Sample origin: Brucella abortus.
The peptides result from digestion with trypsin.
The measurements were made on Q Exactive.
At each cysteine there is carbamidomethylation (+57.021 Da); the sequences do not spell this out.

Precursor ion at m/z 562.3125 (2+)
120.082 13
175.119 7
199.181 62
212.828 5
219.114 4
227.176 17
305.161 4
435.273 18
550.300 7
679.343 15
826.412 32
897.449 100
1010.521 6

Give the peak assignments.
y7 897.449, a2 199.181, y6 826.412, y3 435.273, b2 227.176, y5 679.343, immonium F 120.082, y4 550.300, y1 175.119, internal-AF 219.114, y2-NH3 305.161

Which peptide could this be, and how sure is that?
LIAFEDLFR
Estimated confidence: very strong, 99%
Alternative assignments: none

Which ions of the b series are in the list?
b2.

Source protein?
Ribosomal RNA small subunit methyltransferase G (rsmG, Q57AJ8), residues 25 to 33.

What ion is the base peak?
That peak, m/z 897.449, is y7: the last 7 residues (AFEDLFR), charge 1+.